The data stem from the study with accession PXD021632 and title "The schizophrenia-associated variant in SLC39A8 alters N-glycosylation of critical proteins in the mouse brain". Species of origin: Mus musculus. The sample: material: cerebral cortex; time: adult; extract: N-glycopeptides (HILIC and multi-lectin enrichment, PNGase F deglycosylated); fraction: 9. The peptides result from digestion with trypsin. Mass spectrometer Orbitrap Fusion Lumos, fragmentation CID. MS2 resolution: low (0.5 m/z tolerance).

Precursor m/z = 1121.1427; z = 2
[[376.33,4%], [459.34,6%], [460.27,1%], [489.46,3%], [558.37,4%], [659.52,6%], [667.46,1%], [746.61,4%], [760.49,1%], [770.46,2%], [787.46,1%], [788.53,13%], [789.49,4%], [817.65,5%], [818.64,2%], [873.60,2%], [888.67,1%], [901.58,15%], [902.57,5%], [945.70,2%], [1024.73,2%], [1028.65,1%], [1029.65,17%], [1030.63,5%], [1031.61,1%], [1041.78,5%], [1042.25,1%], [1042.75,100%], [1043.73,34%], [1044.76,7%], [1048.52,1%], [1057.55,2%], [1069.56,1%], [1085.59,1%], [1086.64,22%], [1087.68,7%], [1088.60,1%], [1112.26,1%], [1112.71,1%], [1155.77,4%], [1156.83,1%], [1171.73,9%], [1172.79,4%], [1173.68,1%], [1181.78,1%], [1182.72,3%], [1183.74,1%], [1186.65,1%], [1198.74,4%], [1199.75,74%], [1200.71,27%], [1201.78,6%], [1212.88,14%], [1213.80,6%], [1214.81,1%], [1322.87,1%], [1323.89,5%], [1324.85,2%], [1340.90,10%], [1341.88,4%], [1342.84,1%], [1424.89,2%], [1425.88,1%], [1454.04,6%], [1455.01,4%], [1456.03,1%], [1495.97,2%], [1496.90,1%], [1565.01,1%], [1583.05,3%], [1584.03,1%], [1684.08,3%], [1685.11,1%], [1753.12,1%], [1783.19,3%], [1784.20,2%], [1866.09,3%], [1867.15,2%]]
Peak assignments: 376.33 [y1], 489.46 [y2], 746.61 [y5], 817.65 [y6], 888.67 [y7], 945.70 [y8], 1042.75 [y9], 1155.77 [y10], 1212.88 [y11], 1340.90 [y12], 1454.04 [y13], 1684.08 [y15], 1783.19 [y16], 459.34 [b2], 558.37 [b3], 788.53 [b5], 901.58 [b6], 1029.65 [b7], 1086.64 [b8], 1199.75 [b9], 1424.89 [b12], 1495.97 [b13], 1866.09 [b17], 1024.73 [y9-H2O], 1323.89 [y12-NH3], 1181.78 [b9-H2O], 1182.72 [b9-NH3], 873.60 [a6], 1171.73 [a9], 460.27 [b2 13C], 789.49 [b5 13C], 818.64 [y6 13C], 902.57 [b6 13C], 1030.63 [b7 13C], 1043.73 [y9 13C], 1087.68 [b8 13C], 1156.83 [y10 13C], 1183.74 [b9-NH3 13C], 1200.71 [b9 13C], 1213.80 [y11 13C], 1324.85 [y12-NH3 13C], 1341.88 [y12 13C], 1425.88 [b12 13C], 1455.01 [y13 13C], 1496.90 [b13 13C], 1685.11 [y15 13C], 1784.20 [y16 13C], 1867.15 [b17 13C]
Proposed sequence: [+229.1629]-NN[+0.9840]VTEIQGIPGAASGLIK[+229.1629] (50%); [+229.1629]-N[+0.9840]NVTEIQGIPGAASGLIK[+229.1629] (50%)
Protein: Solute carrier family 12 member 5 (Slc12a5, Q91V14)
Location: 361-378
Precursor neutral mass: 2240.271 Da